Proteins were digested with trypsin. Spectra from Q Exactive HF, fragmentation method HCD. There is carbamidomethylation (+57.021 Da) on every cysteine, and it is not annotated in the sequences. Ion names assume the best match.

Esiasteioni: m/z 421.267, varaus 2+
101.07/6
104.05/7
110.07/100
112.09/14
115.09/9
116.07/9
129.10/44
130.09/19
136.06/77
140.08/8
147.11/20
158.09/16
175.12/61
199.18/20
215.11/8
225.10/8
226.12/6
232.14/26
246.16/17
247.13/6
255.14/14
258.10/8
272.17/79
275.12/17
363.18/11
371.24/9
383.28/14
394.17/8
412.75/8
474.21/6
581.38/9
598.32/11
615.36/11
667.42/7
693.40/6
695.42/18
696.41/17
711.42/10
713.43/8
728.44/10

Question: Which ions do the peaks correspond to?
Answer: 112.09 imm R-NH3, 129.10 y(1)-H2O, 130.09 y(1)-NH3, 147.11 y(1), 199.18 a(2), 383.28 b(3), 412.75 precursor-NH3++, 581.38 b(5), 598.32 y(5)-NH3, 615.36 y(5), 695.42 b(6), 711.42 y(6)-NH3, 728.44 y(6)

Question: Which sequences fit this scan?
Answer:
  LLRPTNK, very high

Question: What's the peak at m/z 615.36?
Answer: Ion y(5) is the peak at m/z 615.36: the last 5 residues (RPTNK), charge 1+.

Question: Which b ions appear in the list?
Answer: b3, b5 and b6.

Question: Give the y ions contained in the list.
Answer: y1, y5 and y6.